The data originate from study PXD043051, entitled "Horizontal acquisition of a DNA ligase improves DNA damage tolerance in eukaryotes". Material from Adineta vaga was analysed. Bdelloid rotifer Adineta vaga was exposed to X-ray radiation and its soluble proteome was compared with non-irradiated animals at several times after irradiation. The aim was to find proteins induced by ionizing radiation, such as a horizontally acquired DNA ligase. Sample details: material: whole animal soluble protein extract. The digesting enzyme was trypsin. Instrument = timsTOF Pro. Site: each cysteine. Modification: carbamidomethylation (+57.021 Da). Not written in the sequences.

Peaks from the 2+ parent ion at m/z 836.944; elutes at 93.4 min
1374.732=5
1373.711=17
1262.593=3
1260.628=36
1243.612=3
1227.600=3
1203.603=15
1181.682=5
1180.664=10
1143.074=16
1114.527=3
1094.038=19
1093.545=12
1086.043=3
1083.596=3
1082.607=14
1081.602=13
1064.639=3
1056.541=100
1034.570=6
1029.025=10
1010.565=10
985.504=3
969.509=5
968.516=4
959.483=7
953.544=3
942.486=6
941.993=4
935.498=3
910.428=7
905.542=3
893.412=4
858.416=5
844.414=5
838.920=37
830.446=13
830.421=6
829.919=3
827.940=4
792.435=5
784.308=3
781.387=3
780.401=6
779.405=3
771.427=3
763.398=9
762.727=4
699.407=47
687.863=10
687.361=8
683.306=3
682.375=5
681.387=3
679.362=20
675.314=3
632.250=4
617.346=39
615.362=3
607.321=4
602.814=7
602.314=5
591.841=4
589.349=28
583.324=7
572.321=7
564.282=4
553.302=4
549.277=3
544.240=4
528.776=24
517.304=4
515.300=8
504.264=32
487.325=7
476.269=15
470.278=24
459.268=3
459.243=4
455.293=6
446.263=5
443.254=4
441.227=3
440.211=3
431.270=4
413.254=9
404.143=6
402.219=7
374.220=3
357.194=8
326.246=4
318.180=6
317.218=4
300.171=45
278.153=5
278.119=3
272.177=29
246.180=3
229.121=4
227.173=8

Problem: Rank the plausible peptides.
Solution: IWIGFPEMPDLNLK
Est. probability: 99%

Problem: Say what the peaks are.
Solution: y4 = 487.325, y6 = 699.407, y7 = 830.446, y8 = 959.483, y9 = 1056.541, y9++ = 528.776, y10 = 1203.603, y10++ = 602.314, y11 = 1260.628, y12 = 1373.711, y12++ = 687.361, y13++ = 780.401, b2 = 300.171, b3 = 413.254, b4 = 470.278, b5 = 617.346, y6-H2O = 681.387, y6-NH3 = 682.375, y11-NH3 = 1243.612, a2 = 272.177, a5 = 589.349, parent-H2O++ = 827.940, int(IGF) = 318.180, int(WIG) = 357.194, int(WIGF) = 504.264, int(PDLNL) = 553.302, int(PEMPDL) = 683.306, y12++ 13C = 687.863
Apparently also in the isolation window: IIVESSNDVCTIVAGGVTLHEAVK (3+), giving y2 = 246.180, y3 = 317.218, b3 = 326.246, y4 = 446.263, y5 = 583.324, b8 = 858.416, y9 = 953.544, y10 = 1010.565, y11 = 1081.602, y12 = 1180.664